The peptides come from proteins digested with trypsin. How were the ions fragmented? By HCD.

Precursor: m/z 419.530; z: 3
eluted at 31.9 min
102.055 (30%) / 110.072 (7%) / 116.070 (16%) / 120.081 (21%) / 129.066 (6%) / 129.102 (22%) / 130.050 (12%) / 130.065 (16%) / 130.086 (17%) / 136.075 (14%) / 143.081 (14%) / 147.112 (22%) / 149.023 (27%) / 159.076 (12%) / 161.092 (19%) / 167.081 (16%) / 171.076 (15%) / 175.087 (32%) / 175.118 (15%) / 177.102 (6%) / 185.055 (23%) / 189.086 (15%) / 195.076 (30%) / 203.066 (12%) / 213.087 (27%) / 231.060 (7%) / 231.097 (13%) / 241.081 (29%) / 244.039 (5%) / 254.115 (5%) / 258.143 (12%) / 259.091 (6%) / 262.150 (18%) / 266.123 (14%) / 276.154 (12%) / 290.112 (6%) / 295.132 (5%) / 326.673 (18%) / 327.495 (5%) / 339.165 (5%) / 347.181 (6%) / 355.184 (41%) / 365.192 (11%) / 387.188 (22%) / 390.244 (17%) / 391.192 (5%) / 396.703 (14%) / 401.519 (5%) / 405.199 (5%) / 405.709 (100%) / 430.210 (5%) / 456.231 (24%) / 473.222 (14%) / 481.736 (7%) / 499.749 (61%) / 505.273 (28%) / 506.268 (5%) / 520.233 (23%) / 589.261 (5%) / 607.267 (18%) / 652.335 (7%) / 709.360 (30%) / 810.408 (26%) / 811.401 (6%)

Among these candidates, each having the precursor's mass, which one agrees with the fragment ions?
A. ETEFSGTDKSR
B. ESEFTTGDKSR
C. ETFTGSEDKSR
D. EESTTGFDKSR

D: EESTTGFDKSR.

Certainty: confident, 99%
What each peak is:
102.055,a1
120.081,imm F
159.076,internal-TG
161.092,internal-ST-28
171.076,internal-ST-18
175.118,y1
189.086,internal-ST
231.097,a2
241.081,b2-18
259.091,b2
262.150,y2
326.673,y5^2
355.184,y6^2
390.244,y3
396.703,y7-18^2
405.709,y7^2
456.231,y8^2
499.749,y9^2
505.273,y4
652.335,y5
709.360,y6
810.408,y7